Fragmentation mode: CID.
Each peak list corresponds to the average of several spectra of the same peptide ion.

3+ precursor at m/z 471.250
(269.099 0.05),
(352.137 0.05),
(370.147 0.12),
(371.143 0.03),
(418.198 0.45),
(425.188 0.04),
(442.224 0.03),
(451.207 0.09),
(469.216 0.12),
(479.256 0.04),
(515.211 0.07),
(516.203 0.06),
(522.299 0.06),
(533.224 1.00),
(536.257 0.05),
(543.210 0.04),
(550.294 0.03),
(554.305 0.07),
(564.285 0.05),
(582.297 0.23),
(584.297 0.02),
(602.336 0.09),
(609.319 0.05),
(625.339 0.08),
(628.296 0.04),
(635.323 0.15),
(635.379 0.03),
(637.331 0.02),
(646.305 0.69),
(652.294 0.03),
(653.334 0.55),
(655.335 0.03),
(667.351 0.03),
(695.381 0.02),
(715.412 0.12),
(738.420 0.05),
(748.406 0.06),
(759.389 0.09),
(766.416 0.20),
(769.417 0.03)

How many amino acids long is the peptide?
Residue count: 13.

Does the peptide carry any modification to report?
Modifications to report: none.

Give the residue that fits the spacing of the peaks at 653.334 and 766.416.
Spacing 113.082 -> leucine or isoleucine (L/I), residue mass 113.084.

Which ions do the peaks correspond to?
269.099 (b2) | 352.137 (b3-H2O) | 370.147 (b3) | 418.198 (y4) | 451.207 (b4-H2O) | 469.216 (b4) | 515.211 (y5-H2O) | 533.224 (y5) | 554.305 (a5) | 564.285 (b5-H2O) | 582.297 (b5) | 625.339 (a6) | 628.296 (y6-H2O) | 635.323 (b6-H2O) | 646.305 (y6) | 653.334 (b6) | 738.420 (a7) | 748.406 (b7-H2O) | 759.389 (y7) | 766.416 (b7)

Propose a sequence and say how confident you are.
MHTVLALLDGEGR, probability 99%

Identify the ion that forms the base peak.
m/z 533.224 is labelled y5, which refers to the last 5 residues (DGEGR), charge 1+.

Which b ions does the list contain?
b2, b3, b4, b5, b6 and b7.

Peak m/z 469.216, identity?
Assignment for m/z 469.216: b4, i.e. the first 4 residues (MHTV), charge 1+.